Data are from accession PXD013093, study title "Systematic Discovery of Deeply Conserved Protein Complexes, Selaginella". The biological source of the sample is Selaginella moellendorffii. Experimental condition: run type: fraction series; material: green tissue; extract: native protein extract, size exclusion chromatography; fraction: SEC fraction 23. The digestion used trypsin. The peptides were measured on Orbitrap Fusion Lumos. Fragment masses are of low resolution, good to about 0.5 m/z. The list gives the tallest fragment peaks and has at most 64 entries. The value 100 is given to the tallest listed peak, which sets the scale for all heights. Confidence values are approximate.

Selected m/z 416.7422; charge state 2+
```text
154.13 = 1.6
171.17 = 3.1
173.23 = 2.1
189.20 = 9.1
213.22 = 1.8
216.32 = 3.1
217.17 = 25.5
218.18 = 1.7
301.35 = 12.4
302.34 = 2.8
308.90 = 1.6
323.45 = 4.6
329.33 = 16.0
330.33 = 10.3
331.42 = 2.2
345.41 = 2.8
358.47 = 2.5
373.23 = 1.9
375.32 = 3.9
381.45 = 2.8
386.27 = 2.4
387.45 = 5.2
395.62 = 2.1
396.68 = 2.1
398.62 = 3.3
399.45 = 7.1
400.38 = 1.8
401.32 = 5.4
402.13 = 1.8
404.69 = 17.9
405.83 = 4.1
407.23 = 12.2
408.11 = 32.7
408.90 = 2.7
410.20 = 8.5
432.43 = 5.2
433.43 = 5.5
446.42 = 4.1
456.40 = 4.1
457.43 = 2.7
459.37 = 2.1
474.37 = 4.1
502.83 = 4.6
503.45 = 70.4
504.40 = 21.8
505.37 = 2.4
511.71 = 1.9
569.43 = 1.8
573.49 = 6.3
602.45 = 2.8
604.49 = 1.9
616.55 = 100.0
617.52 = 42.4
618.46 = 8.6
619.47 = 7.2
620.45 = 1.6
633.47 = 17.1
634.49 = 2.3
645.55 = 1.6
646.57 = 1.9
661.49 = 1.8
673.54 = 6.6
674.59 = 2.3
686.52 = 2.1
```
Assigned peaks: y3 345.41 | y4 432.43 | y5 503.45 | y6 616.55 | b2 217.17 | b3 330.33 | b4 401.32 | b7 686.52 | a2 189.20 | prec-H2O^2+ 408.11 | b4 iso1 402.13 | y5 iso1 504.40 | y6 iso1 617.52
Call: SEIASVVK
Posterior probability: 99%
Precursor error: -0.4 ppm | Explained intensity: 59% | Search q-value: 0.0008 | Observed mass: 831.470 Da | Order not shown by the fragments: S1-E2